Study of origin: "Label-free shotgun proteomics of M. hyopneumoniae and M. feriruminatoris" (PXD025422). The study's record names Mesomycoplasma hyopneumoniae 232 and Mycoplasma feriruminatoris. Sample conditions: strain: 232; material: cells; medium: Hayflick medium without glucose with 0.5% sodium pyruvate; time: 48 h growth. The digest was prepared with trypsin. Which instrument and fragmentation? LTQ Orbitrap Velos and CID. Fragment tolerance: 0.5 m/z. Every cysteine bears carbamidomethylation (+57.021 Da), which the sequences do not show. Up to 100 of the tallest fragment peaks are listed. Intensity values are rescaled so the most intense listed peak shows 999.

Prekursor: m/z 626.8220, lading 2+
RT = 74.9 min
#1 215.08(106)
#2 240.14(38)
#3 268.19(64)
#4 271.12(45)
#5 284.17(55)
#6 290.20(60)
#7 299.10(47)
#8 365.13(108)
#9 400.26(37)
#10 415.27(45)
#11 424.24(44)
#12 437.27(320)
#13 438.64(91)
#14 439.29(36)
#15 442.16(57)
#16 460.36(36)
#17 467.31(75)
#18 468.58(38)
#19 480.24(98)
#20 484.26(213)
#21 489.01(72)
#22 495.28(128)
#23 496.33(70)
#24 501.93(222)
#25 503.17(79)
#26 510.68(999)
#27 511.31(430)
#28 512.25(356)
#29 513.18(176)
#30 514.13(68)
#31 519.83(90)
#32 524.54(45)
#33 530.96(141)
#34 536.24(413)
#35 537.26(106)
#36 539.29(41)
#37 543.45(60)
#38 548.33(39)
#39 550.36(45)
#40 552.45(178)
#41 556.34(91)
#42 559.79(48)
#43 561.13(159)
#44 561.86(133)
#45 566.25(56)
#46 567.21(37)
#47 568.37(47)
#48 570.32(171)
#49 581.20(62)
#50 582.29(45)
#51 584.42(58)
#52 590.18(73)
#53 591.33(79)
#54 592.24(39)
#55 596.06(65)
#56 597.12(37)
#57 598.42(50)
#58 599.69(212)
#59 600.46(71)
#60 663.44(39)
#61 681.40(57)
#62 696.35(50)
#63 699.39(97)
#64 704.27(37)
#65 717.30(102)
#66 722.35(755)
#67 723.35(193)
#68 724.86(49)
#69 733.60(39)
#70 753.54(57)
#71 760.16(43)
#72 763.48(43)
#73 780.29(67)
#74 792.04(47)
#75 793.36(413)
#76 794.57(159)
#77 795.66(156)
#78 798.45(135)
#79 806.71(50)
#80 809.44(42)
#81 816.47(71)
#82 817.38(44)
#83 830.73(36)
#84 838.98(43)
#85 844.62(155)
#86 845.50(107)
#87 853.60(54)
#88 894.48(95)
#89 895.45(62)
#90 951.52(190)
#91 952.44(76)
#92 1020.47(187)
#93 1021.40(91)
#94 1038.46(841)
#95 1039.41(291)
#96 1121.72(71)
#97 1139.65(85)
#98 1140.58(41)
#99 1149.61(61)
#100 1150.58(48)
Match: ITSGTAWVFDR (prob. 99%)
Mods: none
Chemical formula: C57H85N15O17
Cleavages seen: 9 of 10
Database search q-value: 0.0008
From protein: DUF31 domain-containing protein (mhp244, Q601F8)
Residues: 614-624
Protein's organism: Mesomycoplasma hyopneumoniae
Measured neutral mass: 1251.629 Da
Residues the ladder does not order: D10-R11
Ion assignments: y2 290.20 | y3 437.27 | y4 536.24 | y5 722.35 | y6 793.36 | y7 894.48 | y8 951.52 | y9 1038.46 | y9++ 519.83 | y10 1139.65 | y10++ 570.32 | b2 215.08 | b7 717.30 | b8 816.47 | y5-H2O 704.27 | y9-H2O 1020.47 | y9-H2O++ 510.68 | b3-H2O 284.17 | b5-H2O 442.16 | b7-H2O 699.39 | b8-H2O 798.45 | y4 isotope 537.26 | y5 isotope 723.35 | b8 isotope 817.38 | y7 isotope 895.45 | y8 isotope 952.44 | y9 isotope 1039.41 | y10 isotope 1140.58